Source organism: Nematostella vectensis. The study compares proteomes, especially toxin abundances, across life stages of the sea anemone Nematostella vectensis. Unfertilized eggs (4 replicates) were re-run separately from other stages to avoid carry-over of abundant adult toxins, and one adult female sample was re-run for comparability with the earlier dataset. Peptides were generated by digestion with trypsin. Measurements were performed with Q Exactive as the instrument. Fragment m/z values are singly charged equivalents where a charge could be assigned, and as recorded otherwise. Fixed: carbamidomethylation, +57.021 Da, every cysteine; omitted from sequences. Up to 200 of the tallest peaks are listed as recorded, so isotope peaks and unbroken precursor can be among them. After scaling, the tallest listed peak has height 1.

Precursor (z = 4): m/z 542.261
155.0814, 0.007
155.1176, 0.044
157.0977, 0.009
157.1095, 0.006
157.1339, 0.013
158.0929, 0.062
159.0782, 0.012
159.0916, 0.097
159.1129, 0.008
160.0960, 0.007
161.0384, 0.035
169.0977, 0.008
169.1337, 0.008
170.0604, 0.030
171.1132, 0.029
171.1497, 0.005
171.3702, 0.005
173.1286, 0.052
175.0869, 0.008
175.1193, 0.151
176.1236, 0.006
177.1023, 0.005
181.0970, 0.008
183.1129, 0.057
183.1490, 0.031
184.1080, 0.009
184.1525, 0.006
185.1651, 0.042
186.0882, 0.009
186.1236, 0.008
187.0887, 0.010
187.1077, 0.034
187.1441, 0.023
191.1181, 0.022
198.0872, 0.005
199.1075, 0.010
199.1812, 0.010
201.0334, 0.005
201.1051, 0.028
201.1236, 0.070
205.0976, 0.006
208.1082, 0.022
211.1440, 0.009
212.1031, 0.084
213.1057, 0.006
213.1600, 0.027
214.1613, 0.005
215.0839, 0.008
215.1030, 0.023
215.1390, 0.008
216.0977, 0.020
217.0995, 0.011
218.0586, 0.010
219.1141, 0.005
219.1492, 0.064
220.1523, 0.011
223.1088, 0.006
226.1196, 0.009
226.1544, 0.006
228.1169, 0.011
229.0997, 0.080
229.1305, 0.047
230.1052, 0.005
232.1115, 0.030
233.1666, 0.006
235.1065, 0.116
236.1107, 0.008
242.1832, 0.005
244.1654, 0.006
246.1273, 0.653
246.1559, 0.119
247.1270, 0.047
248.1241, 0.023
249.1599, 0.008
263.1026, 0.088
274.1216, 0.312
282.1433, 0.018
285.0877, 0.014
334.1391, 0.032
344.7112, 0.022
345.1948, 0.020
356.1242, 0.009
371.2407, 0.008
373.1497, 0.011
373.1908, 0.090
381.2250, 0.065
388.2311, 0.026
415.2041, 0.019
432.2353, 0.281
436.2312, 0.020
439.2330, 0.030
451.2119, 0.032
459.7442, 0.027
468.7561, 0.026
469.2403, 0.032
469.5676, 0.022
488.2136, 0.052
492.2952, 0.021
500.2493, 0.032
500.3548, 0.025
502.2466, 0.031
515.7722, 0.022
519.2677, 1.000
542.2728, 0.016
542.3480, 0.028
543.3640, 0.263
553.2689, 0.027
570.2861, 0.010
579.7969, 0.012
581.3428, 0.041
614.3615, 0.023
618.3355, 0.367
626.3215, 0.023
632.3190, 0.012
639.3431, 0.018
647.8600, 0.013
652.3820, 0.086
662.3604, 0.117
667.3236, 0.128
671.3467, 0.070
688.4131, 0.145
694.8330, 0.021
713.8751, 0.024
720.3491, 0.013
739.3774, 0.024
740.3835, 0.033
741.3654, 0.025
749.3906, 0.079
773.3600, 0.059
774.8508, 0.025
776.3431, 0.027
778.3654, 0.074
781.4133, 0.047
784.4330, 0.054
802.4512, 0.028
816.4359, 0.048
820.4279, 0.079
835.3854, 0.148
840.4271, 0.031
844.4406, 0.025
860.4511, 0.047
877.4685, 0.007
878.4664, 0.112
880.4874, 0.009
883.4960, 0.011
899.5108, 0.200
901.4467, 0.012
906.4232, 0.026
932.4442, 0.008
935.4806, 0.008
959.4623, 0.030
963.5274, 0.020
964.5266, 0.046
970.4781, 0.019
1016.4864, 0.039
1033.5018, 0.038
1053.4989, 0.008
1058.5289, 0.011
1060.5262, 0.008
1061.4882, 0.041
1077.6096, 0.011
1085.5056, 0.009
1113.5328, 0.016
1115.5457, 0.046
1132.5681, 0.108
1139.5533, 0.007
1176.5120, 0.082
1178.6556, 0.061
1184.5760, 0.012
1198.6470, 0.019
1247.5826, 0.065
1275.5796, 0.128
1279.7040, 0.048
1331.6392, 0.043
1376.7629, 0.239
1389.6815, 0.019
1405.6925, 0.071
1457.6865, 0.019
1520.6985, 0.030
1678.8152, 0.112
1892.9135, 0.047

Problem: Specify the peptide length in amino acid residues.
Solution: 18 amino acid residues.

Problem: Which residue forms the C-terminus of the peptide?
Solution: R, arginine.

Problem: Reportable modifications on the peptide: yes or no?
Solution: No, none.

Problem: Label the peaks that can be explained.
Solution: y1 +R = 175.12; y2 +A = 246.16; y3 +W = 432.24; y4 +S = 519.27; y5 +V = 618.34; y6 +C = 778.37; y7 +G = 835.39; y8 +A = 906.42; y9 +F = 1053.50; y14 = 1678.82; y16 +VD = 1892.91; b2 +CL = 274.12; b3 +V = 373.19; b4 +D = 488.21; b6 +ER = 773.36; b9 +PKD = 1113.53; b11 +FA = 1331.64; b12^2 +G = 694.83; b13^2 +C = 774.85; y1-18 = 157.11; y1-17 = 158.09; y2-17 = 229.13; y3-17 = 415.20; y3-17^2 = 208.11; a2 = 246.13; a3 = 345.19; internal-VS-28 = 159.11; internal-VS-18 = 169.10; internal-LV-28 = 185.17; internal-VS = 187.11; internal-FA-28 = 191.12; internal-LV = 213.16; internal-VD = 215.10; internal-GC = 218.06; internal-FA = 219.11; internal-PK = 226.15; internal-DF-28 = 235.11; internal-DF = 263.10; internal-DFA = 334.14; internal-VDER = 500.25; W immonium = 159.09; W immonium M+1 = 160.10; y1 M+1 = 176.12; internal-LV M+1 = 214.16; internal-DF-28 M+1 = 236.11

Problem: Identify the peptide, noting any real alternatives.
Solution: CLVDERPKDFAGCVSWAR (almost certain, 99%)

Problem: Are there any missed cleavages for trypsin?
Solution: Yes; the enzyme missed 1, after K8.

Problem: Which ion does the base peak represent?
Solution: m/z 519.2677 = y4; the last 4 residues (SWAR), charge 1+.

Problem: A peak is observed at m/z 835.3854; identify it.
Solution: Ion: y7. m/z: 835.3854. Corresponds to the last 7 residues (GCVSWAR), charge 1+.

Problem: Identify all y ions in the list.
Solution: y1, y2, y3, y4, y5, y6, y7, y8, y9, y14 and y16.